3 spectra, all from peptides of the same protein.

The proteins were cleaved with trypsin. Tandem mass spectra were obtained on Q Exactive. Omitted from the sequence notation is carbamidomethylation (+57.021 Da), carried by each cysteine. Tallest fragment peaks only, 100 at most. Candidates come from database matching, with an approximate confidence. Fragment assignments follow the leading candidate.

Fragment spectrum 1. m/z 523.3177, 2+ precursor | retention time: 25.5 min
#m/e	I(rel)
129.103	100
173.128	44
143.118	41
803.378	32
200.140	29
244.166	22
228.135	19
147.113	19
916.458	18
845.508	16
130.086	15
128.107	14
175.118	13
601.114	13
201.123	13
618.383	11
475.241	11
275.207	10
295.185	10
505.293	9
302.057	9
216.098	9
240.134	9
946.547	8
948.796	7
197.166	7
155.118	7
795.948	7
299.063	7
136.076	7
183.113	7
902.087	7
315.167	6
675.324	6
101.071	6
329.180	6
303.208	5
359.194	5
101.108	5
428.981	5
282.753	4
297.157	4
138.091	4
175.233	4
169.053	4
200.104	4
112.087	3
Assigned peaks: 101.108 (immonium K), 129.103 (y1-H2O), 130.086 (y1-NH3), 147.113 (y1), 173.128 (a2), 183.113 (b2-H2O), 201.123 (b2), 275.207 (y2), 297.157 (b3-H2O), 315.167 (b3), 329.180 (TNL internal), 359.194 (TEK internal), 505.293 (y4), 618.383 (y5), 845.508 (y7), 946.547 (y8)
Possible identities:
  VTNLLTEKK	secure

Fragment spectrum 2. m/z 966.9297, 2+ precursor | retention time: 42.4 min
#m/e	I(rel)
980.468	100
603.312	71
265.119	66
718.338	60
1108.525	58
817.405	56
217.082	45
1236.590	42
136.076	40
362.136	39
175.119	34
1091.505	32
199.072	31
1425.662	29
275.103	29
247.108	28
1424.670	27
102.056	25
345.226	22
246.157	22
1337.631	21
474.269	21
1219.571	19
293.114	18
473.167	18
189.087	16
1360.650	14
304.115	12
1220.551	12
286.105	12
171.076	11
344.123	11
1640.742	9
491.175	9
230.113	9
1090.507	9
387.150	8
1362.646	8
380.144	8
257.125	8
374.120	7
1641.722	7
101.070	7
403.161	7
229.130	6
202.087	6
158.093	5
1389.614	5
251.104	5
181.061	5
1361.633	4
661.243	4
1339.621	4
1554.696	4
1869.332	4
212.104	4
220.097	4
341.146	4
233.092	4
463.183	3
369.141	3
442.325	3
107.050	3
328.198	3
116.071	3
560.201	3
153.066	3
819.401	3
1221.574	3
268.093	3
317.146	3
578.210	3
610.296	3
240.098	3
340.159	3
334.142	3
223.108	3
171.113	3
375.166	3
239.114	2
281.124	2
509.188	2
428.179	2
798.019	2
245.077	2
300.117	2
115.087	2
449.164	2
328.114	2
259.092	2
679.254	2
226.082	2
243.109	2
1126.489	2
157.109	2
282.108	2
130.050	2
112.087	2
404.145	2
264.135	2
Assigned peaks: 101.070 (immonium Q), 102.056 (a1), 112.087 (immonium R-NH3), 136.076 (immonium Y), 157.109 (y1-H2O), 158.093 (y1-NH3), 171.076 (ST-H2O internal), 171.113 (VA internal), 175.119 (y1), 189.087 (ST internal), 199.072 (SE-H2O internal), 212.104 (TQ-H2O internal), 217.082 (SE internal), 223.108 (YS-CO internal), 229.130 (y2-NH3), 230.113 (TQ internal), 233.092 (YS-H2O internal), 245.077 (DE internal), 246.157 (y2), 251.104 (YS internal), 257.125 (QQ internal), 259.092 (EE internal), 265.119 (a2), 275.103 (b2-H2O), 286.105 (SES-H2O internal), 293.114 (b2), 304.115 (SES internal), 317.146 (STQ internal), 328.198 (y3-NH3), 345.226 (y3), 362.136 (b3-H2O), 374.120 (DEE internal), 380.144 (b3), 474.269 (y4), 491.175 (b4-H2O), 509.188 (b4), 578.210 (b5-H2O), 603.312 (y5), 679.254 (b6-H2O), 718.338 (y6), 817.405 (y7), 980.468 (y8), 1091.505 (y9-NH3), 1108.525 (y9), 1219.571 (y10-NH3), 1236.590 (y10), 1337.631 (y11), 1424.670 (y12), 1425.662 (y12 isotope), 1640.742 (y14)
Possible identities:
  EYSESTQQYVDEEVAR	secure

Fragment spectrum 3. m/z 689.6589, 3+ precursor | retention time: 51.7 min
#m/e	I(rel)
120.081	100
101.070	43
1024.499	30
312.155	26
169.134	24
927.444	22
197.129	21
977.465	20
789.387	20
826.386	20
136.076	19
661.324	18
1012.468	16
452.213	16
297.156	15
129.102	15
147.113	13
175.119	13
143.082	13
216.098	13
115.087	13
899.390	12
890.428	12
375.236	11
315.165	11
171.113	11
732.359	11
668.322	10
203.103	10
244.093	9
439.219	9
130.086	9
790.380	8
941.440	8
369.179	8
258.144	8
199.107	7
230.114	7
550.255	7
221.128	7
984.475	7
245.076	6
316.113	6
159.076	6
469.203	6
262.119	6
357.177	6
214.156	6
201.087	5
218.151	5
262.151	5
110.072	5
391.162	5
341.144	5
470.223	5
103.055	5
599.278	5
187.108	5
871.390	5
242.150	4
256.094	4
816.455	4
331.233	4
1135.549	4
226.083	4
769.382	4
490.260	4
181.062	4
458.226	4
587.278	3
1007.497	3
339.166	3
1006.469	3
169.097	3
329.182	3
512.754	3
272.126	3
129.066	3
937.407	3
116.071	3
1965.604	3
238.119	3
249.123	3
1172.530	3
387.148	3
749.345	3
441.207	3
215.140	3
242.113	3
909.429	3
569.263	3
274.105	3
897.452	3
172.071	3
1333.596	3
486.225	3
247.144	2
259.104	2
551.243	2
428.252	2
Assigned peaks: 115.087 (a2), 120.081 (immonium F), 143.082 (b2), 175.119 (y1), 230.114 (TGA internal), 262.151 (y2), 272.126 (b3), 316.113 (AED internal), 339.166 (NEI-H2O internal), 357.177 (NEI internal), 375.236 (y3), 387.148 (b4), 391.162 (FNE internal), 458.226 (a5), 486.225 (b5), 490.260 (y4), 569.263 (b6-H2O), 587.278 (b6), 661.324 (y6), 732.359 (y7), 789.387 (y8), 890.428 (y9), 977.465 (y10)
Possible identities:
  AAEDVTFNEISTGAGNDISR	secure
Likely co-fragmented peptide: VSQLPVDGTFPTGTTQYEK (3+, m/z 690.01): 147.113 (y1), 187.108 (b2), 315.165 (b3), 428.252 (b4), 439.219 (y3), 668.322 (y5), 927.444 (y8), 1024.499 (y9)

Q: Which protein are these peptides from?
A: ATP-dependent zinc metalloprotease FtsH (ftsH, A0A0B7GPU4, Treponema phagedenis).

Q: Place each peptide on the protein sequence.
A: AAEDVTFNEISTGAGNDISR (527-546), EYSESTQQYVDEEVAR (586-601), VTNLLTEKK (610-618).

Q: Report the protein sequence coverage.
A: 7% of the protein: 45 of 678 residues.